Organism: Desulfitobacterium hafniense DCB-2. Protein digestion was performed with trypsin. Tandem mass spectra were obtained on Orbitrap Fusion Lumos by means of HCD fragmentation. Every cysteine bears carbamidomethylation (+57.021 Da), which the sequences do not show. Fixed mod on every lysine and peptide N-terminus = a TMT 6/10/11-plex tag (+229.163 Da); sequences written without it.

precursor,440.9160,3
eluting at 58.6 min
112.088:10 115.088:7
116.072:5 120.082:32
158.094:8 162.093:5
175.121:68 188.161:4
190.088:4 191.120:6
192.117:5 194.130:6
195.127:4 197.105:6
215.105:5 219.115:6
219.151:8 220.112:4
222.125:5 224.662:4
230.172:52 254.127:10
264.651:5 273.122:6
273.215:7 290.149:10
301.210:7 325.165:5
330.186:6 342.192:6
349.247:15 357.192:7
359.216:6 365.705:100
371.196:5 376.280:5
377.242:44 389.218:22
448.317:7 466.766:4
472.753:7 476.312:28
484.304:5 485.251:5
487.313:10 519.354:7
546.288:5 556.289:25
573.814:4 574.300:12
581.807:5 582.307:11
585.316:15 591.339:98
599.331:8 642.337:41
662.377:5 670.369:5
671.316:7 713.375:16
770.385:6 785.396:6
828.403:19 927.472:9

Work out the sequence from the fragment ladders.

Precursor: m/z 440.9160; charge: 3+; neutral mass: 1319.726 Da.

Beginning at water plus a proton (19.018), read the y ions from the C-terminus:
y1 175.121: +156.103 = R
y2 290.149: +115.028 = D
y3 389.218: +99.069 = V
Taking the last y ion from MH+ leaves 931.52 = residues not identified by this step

b ions, from the N-terminus, starting at a proton (1.007):
b1 377.242: +376.235 = F with the terminal +229.16
b2 476.312: +99.070 = V
b3 591.339: +115.027 = D
b4 662.377: +71.038 = A

Given the precursor mass, the b ion at 662.377 and the y ion at 389.218 break bonds that are 270.15 apart: a mass that would fit N + R

The steps fix FVDA[gap 270.15]VDR, where a mass stands for residues that they leave open.

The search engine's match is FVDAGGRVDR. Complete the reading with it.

GGR weighs 270.144, for the gap of 270.15.
Whole peptide: calculated 1319.715 Da, measured 1319.726.

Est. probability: 0.99
Identified fragments:
- 112.088: imm. R-NH3
- 120.082: imm. F
- 158.094: y1-NH3
- 175.121: y1
- 215.105: int(VD)
- 230.172: tag ion
- 264.651: y4-NH3++
- 273.122: y2-NH3
- 290.149: y2
- 330.186: y6++
- 342.192: int(AGGR)
- 349.247: a1
- 357.192: y7-NH3++
- 365.705: y7++
- 377.242: b1
- 389.218: y3
- 448.317: a2
- 466.766: b7++
- 472.753: y9++
- 476.312: b2
- 573.814: b9++
- 585.316: y5-NH3
- 591.339: b3
- 642.337: y6-NH3
- 662.377: b4
- 713.375: y7-NH3
- 828.403: y8-NH3
- 927.472: y9-NH3